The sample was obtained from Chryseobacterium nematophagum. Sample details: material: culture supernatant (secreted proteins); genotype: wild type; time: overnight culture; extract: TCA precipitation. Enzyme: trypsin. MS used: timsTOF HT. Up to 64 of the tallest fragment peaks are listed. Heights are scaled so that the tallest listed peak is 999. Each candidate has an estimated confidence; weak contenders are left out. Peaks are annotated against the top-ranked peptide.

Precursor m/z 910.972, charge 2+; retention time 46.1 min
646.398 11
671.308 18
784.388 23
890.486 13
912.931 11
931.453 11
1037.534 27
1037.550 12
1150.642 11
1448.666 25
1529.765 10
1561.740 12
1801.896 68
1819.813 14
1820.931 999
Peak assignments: 671.308 (b5), 784.388 (b6), 890.486 (y8), 931.453 (b7), 1037.550 (y9), 1150.642 (y10), 1448.666 (b12), 1529.765 (y13), 1561.740 (b13), 1820.931 (prec)
Proposed peptide: KYSYQ(deam)IFNMSGQIIK [85%]; else anything else [15%]
Molecular formula: C84H129N19O24S
Bond coverage: 6 of 14
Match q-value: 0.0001
Measured neutral mass: 1819.929 Da
Stretches of unproven order: K1-Y2, S3-Q5, N8-Q12, I14-K15